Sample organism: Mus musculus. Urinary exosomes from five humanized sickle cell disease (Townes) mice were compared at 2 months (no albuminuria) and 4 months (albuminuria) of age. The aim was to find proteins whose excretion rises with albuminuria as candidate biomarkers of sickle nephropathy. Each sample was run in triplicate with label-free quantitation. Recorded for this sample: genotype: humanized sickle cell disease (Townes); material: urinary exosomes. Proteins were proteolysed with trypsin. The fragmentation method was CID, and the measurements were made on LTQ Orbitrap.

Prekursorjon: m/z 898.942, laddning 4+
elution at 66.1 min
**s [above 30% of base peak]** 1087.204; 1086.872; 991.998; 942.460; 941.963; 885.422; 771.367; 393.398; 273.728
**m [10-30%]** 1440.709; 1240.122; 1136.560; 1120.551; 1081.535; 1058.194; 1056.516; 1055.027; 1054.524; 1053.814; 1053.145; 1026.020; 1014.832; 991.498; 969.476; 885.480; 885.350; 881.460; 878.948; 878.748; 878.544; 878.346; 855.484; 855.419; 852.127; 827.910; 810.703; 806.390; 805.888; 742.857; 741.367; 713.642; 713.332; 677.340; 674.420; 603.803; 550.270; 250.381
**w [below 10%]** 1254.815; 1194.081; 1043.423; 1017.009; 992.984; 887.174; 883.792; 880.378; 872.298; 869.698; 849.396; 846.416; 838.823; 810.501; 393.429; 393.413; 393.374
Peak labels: y5 at 550.270, y6 at 713.332, y14++ at 742.857, y15++ at 771.367, y16++ at 827.910, y17++ at 885.422, y18++ at 941.963, y19++ at 991.498, y30+++ at 1086.872, b7 at 849.396, b10++ at 603.803, b11++ at 677.340, b12++ at 741.367, b13++ at 805.888, b14++ at 855.419, b16++ at 969.476, b17++ at 1026.020, b18++ at 1054.524, b27+++ at 1014.832, b14-H2O++ at 846.416, b17-H2O++ at 1017.009, b13++ isotope at 806.390, y18++ isotope at 942.460, y19++ isotope at 991.998, b18++ isotope at 1055.027, y30+++ isotope at 1087.204
Proposed peptides:
* WFSQGSRPFIFQEVIDLGGEAIKGSEYFGNGR selected as M+1 - 40%
* WFSQGSRPFIFQ(deam)EVIDLGGEAIKGSEYFGNGR - 5%
The 1 Da shift has two readings: isotope or deamidation.
Neutral mass: 3591.739 Da (M+1 peak)